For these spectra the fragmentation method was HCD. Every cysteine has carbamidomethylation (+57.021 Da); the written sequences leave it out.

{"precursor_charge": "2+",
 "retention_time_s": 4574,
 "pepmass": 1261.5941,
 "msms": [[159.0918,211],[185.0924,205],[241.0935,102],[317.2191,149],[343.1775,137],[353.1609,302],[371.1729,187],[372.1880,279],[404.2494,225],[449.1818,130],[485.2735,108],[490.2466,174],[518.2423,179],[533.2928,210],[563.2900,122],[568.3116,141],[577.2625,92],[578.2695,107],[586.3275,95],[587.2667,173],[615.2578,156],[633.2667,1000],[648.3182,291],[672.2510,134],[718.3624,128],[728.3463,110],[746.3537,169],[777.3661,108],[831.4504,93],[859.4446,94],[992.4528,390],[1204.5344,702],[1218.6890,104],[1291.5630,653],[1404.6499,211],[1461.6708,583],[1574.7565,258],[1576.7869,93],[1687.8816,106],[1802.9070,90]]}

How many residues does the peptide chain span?
A total of 23 residues.

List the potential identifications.
1. AMPSWFDIIGLSPDSQEDESGIK, very high

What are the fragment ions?
y3: 317.22
y4: 404.25
y5: 533.29
y6: 648.32
y7: 777.37
y9: 992.45
y11: 1204.53
y12: 1291.56
y13: 1404.65
y14: 1461.67
y15: 1574.76
int(PS): 185.09
int(PSW-18): 353.16
int(PSW): 371.17
int(WFD): 449.18
int(PSWF): 518.24
int(PSWFD): 633.27
int(PDSQED): 672.25
int(PSWFDI): 746.35
immonium W: 159.09

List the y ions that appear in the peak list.
y3, y4, y5, y6, y7, y9, y11, y12, y13, y14 and y15.

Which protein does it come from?
Acyl-protein thioesterase 1 (LYPLA1, O75608), residues 68 to 90.

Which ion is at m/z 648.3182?
The signal at m/z 648.3182 is annotated y6: the last 6 residues (DESGIK), charge 1+.